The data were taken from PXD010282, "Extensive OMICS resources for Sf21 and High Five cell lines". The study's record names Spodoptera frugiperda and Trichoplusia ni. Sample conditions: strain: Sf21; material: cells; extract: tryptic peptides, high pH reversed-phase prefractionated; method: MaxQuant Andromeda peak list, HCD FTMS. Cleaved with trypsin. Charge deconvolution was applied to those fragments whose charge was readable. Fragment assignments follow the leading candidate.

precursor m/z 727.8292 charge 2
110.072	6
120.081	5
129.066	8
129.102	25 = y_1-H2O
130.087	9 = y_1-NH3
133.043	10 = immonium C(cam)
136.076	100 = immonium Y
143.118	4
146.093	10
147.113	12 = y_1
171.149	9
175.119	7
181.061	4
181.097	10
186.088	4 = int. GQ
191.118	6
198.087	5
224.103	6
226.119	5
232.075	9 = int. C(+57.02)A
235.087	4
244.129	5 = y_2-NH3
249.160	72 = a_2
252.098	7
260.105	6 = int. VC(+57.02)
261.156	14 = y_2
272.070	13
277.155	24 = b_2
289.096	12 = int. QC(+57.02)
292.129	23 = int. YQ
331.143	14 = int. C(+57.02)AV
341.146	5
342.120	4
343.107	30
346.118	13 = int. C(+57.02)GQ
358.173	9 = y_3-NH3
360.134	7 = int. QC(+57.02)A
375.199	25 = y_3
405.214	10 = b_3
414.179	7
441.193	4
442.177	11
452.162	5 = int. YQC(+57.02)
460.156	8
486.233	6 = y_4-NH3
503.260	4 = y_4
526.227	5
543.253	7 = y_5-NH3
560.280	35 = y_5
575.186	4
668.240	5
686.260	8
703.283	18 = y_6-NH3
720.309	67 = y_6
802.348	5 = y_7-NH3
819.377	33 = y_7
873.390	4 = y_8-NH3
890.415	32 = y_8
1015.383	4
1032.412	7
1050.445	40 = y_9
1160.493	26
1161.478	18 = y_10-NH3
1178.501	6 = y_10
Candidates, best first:
1) LYQC(+57.02)AVC(+57.02)GQNNK | high, 99%
Modifications: carbamidomethylation on C4 and carbamidomethylation on C7; Formula: C59H95N19O20S2; Calculated monoisotopic mass: 1453.6442 Da; Mass error: -0.3 ppm; Bonds covered: 10 of 11; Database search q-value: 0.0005; Protein: Uncharacterized protein LOC118281166 (LOC118281166, A0A9R0E043); Residues: 286-297; Taxon: Spodoptera frugiperda; Order not shown by the fragments: L1-Y2